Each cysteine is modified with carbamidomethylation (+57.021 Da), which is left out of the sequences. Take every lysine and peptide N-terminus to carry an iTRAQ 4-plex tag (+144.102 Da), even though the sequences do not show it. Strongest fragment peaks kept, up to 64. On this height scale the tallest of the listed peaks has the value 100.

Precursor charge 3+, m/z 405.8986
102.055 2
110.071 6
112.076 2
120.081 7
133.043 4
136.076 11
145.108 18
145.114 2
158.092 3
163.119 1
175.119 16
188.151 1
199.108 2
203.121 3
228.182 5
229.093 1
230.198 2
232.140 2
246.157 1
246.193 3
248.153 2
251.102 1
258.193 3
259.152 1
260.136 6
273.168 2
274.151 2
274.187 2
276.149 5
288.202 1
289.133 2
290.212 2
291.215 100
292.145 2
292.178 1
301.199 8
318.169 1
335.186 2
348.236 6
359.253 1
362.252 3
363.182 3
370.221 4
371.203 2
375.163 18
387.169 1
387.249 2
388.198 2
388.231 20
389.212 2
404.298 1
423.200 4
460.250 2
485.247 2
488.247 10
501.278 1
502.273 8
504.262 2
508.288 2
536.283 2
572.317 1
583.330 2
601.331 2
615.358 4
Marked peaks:
* 145.108 = tag ion
* 158.092 = y1-NH3
* 175.119 = y1
* 232.140 = a1
* 260.136 = b1
* 274.187 = y2
* 370.221 = y3-H2O
* 371.203 = y3-NH3
* 375.163 = b2
* 388.231 = y3
* 460.250 = a3
* 485.247 = y4-NH3
* 488.247 = b3
* 502.273 = y4
* 601.331 = b4
* 615.358 = y5
Top candidate: DDLLLNNVR 0.99
Mods: only the fixed ones | Calculated mass: 1214.6741 Da | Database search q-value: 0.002 | Protein match: ATP-dependent (S)-NAD(P)H-hydrate dehydratase (Naxd, Q9CZ42) | Protein positions: 153-161

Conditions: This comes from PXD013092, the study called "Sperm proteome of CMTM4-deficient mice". Species of origin: Mus musculus. The sample: material: sperm; itraq mix: Cmtm4 knockout and wild type. Protein digestion was performed with trypsin. Data acquired on Q Exactive.